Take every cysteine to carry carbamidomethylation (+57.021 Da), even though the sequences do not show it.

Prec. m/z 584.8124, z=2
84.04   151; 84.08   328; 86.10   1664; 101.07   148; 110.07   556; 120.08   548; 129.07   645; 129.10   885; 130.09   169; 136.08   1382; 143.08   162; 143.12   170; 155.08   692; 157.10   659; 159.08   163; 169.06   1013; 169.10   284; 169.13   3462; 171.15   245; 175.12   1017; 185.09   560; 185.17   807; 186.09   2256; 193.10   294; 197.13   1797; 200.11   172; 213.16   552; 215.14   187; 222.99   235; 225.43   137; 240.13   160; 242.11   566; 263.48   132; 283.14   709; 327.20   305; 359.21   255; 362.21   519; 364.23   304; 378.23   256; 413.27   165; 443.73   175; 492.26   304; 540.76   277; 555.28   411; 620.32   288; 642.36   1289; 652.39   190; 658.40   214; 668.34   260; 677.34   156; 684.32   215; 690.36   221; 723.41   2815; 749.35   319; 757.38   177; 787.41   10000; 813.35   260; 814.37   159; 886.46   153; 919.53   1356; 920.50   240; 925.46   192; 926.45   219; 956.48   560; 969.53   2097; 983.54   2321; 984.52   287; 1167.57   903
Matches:
1. GQPVPAM[Oxidation]IPSR | 99%
PTMs: oxidation on M7 | Mass error: +2.8 ppm | Matched intensity: 47% | Backbone bonds with an ion: 6 of 10 | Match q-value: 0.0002 | Taxon: Sordaria macrospora | Neutral mass: 1167.610 Da
Identified fragments:
imm Q-NH3: 84.04
imm L/I: 86.10
imm Q: 101.07
b2-NH3: 169.06
y1: 175.12
b2: 186.09
b3: 283.14
y3: 359.21
y6: 690.36
y7-CH4SO: 723.41
y7: 787.41
y9-CH4SO: 919.53
y9: 983.54

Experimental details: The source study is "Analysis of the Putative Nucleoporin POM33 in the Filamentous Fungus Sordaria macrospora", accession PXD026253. Organism: Sordaria macrospora. Recorded for this sample: material: mycelium; medium: biomalt maize medium (BMM), liquid; time: 3 days growth; extract: anti-TagRFP-T pulldown, in-gel tryptic digest. The peptides result from digestion with trypsin. The experiment used Q Exactive HF as its mass spectrometer. Fragments with a clear isotope pattern were recalculated as singly charged ions.